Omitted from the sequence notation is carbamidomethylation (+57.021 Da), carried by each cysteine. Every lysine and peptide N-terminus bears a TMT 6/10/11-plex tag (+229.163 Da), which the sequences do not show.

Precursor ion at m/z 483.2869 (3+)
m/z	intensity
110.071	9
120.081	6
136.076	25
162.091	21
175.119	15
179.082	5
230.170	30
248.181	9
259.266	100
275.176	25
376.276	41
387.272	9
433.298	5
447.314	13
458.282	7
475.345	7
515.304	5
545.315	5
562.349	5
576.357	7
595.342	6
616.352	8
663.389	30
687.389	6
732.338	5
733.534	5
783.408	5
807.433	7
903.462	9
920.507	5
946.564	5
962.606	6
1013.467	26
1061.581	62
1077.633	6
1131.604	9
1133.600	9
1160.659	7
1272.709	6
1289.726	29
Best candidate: KETEDVLR
Certainty: 95%
Modifications: only the fixed ones
Chemical formula: C57[13C]8H112N14[15N]2O20
Precursor error: -4.1 ppm
Intensity explained: 21%
Bond coverage: 4 of 7
Neutral mass: 1446.839 Da
Order taken from the database: K1-E4
Ion assignments:
110.071	9	n/a
120.081	6	n/a
136.076	25	n/a
162.091	21	n/a
175.119	15	y1
179.082	5	n/a
230.170	30	intact tag
248.181	9	n/a
259.266	100	n/a
275.176	25	n/a
376.276	41	n/a
387.272	9	y3
433.298	5	n/a
447.314	13	n/a
458.282	7	n/a
475.345	7	n/a
515.304	5	n/a
545.315	5	n/a
562.349	5	n/a
576.357	7	n/a
595.342	6	n/a
616.352	8	n/a
663.389	30	n/a
687.389	6	n/a
732.338	5	n/a
733.534	5	n/a
783.408	5	n/a
807.433	7	n/a
903.462	9	n/a
920.507	5	n/a
946.564	5	b4
962.606	6	n/a
1013.467	26	n/a
1061.581	62	b5
1077.633	6	n/a
1131.604	9	n/a
1133.600	9	n/a
1160.659	7	b6
1272.709	6	n/a
1289.726	29	n/a

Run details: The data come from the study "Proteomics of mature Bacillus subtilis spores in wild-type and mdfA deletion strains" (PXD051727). Organism of origin: Bacillus subtilis PY79. The sample: strain: PY79; material: mature spores; extract: high pH reversed-phase peptide fraction; fraction: 2. Digestion was done with trypsin. The instrument used was Orbitrap Fusion.